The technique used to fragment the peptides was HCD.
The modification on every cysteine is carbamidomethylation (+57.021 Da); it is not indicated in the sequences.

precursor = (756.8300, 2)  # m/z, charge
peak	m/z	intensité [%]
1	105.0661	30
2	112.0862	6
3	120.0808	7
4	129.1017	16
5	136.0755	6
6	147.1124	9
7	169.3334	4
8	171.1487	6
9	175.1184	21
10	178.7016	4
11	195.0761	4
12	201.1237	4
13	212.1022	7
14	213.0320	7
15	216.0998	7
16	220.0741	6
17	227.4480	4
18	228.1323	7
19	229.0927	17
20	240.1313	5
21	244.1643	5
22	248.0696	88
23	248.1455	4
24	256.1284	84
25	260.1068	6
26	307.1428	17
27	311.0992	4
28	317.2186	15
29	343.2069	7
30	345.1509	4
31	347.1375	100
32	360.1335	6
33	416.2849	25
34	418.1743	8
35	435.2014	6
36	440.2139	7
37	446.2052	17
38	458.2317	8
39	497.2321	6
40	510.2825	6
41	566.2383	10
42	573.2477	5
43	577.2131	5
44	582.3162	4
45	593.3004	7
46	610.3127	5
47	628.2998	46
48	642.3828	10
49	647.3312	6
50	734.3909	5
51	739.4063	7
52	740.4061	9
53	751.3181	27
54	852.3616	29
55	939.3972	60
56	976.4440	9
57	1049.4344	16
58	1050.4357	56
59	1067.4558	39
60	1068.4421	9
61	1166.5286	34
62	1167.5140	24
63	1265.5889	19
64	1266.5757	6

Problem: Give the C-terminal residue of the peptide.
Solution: K = lysine.

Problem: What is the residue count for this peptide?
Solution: Residues: 13.

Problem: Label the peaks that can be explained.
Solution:
* 147.1124 = y1
* 307.1428 = y2
* 435.2014 = y3
* 566.2383 = y4
* 751.3181 = y6
* 852.3616 = y7
* 939.3972 = y8
* 1067.4558 = y9
* 1166.5286 = y10
* 1265.5889 = y11
* 248.0696 = b2
* 347.1375 = b3
* 446.2052 = b4
* 129.1017 = y1-H2O
* 418.1743 = y3-NH3
* 1049.4344 = y9-H2O
* 1050.4357 = y9-NH3
* 220.0741 = a2
* 228.1323 = int VQ
* 260.1068 = int CV

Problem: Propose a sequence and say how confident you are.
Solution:
#1 SCVVQSTGQMQCK | confident

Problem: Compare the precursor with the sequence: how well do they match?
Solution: Since the calculated m/z is 756.8338, the error works out to -5.0 ppm.